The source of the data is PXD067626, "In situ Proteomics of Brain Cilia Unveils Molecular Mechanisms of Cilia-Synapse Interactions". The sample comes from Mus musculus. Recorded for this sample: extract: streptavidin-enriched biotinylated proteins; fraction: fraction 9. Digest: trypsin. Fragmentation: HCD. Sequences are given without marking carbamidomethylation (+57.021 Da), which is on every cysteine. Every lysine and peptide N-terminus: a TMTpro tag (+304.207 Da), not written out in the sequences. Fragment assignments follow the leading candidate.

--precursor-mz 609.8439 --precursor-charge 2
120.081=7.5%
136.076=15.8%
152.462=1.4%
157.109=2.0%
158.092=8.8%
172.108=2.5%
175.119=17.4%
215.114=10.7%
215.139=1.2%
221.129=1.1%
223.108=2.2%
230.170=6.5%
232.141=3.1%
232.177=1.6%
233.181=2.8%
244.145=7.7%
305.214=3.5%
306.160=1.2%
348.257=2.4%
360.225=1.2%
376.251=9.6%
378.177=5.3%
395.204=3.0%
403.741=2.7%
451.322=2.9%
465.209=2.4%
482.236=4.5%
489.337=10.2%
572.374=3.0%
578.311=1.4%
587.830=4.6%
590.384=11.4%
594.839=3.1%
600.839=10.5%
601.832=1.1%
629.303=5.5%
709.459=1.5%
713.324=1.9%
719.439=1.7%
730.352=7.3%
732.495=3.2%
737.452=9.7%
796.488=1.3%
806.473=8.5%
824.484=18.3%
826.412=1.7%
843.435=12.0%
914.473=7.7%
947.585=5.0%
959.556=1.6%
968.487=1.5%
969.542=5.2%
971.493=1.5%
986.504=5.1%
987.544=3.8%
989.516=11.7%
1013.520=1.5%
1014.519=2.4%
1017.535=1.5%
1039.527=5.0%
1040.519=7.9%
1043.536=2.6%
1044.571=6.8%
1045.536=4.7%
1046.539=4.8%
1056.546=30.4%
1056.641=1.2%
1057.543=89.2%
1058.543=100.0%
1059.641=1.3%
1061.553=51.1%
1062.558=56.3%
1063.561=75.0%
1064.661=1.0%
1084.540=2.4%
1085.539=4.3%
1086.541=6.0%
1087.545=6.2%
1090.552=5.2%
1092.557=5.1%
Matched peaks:
120.08	Imm-F
136.08	Imm-Y
157.11	y1-H2O
158.09	y1-NH3
175.12	y1
215.11	y2-NH3
232.14	y2
305.21	tag ion
348.26	a1
376.25	b1
378.18	y3-NH3
395.20	y3
465.21	y4-NH3
482.24	y4
489.34	b2
572.37	b3-H2O
590.38	b3
600.84	precursor-H2O^2+
629.30	y5
709.46	a4
713.32	y6-NH3
719.44	b4-H2O
730.35	y6
737.45	b4
796.49	a5
806.47	b5-H2O
824.48	b5
826.41	y7-NH3
843.44	y7
959.56	a6
969.54	b6-H2O
987.54	b6
1044.57	b7
Sequence: ALTFSYGR (confident, 99%)
Modifications: only the fixed ones
Elemental formula: C50[13C]7H88N12[15N]2O15
Intensity explained: 29%
Cleavages seen: 7 of 7
Order not fixed by the main ion series: none